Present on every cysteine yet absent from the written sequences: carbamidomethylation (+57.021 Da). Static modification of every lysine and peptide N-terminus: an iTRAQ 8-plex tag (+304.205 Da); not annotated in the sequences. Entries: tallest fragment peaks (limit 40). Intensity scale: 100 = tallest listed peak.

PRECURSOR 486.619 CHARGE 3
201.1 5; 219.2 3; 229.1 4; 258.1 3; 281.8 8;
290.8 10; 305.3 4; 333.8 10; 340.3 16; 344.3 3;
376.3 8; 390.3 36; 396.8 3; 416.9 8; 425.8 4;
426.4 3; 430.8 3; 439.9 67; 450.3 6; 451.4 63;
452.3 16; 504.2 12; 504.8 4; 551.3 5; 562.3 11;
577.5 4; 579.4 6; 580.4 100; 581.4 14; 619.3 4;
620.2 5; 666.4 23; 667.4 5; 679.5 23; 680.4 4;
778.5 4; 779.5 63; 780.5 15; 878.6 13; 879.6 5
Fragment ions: {"290.8": "y2++", "333.8": "b3++", "340.3": "y3++", "390.3": "b4++", "396.8": "y4++", "430.8": "b5-H2O++", "439.9": "b5++", "451.4": "y1", "504.2": "y6++ or b6++", "551.3": "b2", "562.3": "y2-H2O", "580.4": "y2", "581.4": "y2 isotope", "666.4": "b3", "667.4": "b3 isotope", "679.5": "y3", "680.4": "y3 isotope", "779.5": "b4", "780.5": "b4 isotope", "878.6": "b5", "879.6": "b5 isotope"}
Candidate: M(ox)VDIVEK
Match probability: 0.99
Alternatives: none in contention
Chemical formula: C50[13C]14H112N14[15N]2O19S | Monoisotopic mass: 1456.8421 Da | Share of listed intensity explained: 83% | Precursor neutral mass: 1456.835 Da

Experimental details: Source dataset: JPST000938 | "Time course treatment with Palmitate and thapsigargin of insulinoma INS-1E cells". In terms of species, the sample is from Rattus rattus. Enzymatic digestion was performed using trypsin. Acquisition details: instrument LTQ Orbitrap Velos, fragmentation CID. Low-resolution MS/MS; allow 0.5 m/z on fragment masses.